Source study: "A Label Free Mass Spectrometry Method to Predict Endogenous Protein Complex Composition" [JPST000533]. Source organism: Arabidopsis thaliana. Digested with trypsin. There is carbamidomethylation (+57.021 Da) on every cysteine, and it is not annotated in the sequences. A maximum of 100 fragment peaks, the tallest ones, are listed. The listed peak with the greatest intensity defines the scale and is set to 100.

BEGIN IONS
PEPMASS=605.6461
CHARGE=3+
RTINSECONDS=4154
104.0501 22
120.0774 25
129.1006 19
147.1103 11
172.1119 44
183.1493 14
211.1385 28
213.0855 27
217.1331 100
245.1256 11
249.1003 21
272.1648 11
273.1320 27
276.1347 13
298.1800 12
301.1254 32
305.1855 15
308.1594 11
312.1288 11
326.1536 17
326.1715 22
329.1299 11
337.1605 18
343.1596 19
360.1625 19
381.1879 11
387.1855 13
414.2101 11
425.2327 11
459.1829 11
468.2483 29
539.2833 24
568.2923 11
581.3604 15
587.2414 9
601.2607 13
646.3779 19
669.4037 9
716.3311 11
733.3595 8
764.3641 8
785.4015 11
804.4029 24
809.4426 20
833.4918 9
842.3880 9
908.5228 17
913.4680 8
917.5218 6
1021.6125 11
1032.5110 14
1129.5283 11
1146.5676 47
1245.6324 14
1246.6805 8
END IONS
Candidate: MIDPLVNDLAQHYTGK - 0.99
Mods: none | Chemical formula: C80H127N21O25S | Bond coverage: 9 of 15 | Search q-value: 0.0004 | Order not shown by the fragments: M1-D3, P4-L5, D8-L9, Q11-H12, T14-G15
Assigned peaks: immonium M (104.0501), y1 (147.1103), a2 (217.1331), y3 (305.1855), internal IDP (326.1715), b3 (360.1625), y4 (468.2483), internal PLVND (539.2833), y6-NH3 (716.3311), y6 (733.3595), y7 (804.4029), y9 (1032.5110), y10-NH3 (1129.5283), y10 (1146.5676), y11 (1245.6324)